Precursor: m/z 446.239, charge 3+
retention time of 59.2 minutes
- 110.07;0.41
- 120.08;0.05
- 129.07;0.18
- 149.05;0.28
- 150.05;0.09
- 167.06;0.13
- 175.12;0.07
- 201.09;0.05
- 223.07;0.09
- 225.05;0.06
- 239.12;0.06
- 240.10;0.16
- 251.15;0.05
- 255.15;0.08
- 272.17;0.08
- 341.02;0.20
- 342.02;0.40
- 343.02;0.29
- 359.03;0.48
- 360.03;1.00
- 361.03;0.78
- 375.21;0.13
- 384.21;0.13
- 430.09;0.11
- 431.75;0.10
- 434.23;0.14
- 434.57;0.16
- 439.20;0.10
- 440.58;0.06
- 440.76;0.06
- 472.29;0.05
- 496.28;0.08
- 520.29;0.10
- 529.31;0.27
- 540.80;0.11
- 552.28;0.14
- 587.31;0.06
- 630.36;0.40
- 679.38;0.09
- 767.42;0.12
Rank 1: QQAELHTGSLPR
ID confidence: 99%
Modifications: none
Molecular formula: C56H93N19O19
Calculated monoisotopic mass: 1335.6895 Da
Intensity explained: 34%
Protein: Acetyl-CoA carboxylase 1 (ACACA, Q13085)
Residues: 827-838
Cleavage: one end was not made by the enzyme
Fragment ions: imm H = 110.07; y(6) = 630.36; y(5) = 529.31; b(2)-NH3 = 240.10; b(5)-H2O = 552.28; y(7)++ = 384.21; y(7)-H2O++ = 375.21; y(7) = 767.42; y(10)++ = 540.80; b(4)-H2O = 439.20; y(8)-H2O++ = 431.75; y(2) = 272.17; y(2)-NH3 = 255.15; y(9)-H2O++ = 496.28; y(1) = 175.12; y(8)++ = 440.76; b(2)-H2O = 239.12; y(4) = 472.29

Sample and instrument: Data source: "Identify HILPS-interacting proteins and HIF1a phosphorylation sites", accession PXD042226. Biological source: Homo sapiens. Sample conditions: material: RNA pull-down eluate; treatment: bait: biotinylated sense HILPS RNA. Protease used: trypsin. For these measurements the instrument was Q Exactive and fragmentation was done by HCD.